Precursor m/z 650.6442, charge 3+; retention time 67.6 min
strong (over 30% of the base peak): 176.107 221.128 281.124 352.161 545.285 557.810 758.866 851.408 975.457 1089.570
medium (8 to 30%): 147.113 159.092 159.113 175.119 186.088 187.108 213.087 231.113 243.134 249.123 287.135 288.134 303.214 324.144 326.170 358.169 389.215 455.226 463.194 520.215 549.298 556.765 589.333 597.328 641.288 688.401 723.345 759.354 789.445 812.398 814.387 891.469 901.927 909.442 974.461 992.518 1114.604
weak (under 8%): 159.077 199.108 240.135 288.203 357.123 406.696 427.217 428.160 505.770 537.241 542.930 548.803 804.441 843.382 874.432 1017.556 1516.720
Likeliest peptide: FTGQAGN[Ammonia-loss]AMPTSC[Carbamidomethyl]VLEKR (70%) or something else (30%)
Annotated peaks:
175.119 y1
221.128 a2
231.113 b2-H2O
249.123 b2
287.135 internal TGQ
288.134 b3-H2O
303.214 y2
357.123 internal GN[Ammonia-loss]AM
358.169 internal TGQA
545.285 y9^2
723.345 y13^2
758.866 y14^2
804.441 y6
814.387 y15-NH3^2
851.408 y16^2
891.469 y7
901.927 y17^2
975.457 p^2
992.518 y8
1089.570 y9
1516.720 y14

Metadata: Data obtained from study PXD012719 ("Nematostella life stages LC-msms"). Organism(s): Nematostella vectensis. Protease used: trypsin. Fragmentation by HCD; spectra measured on Q Exactive.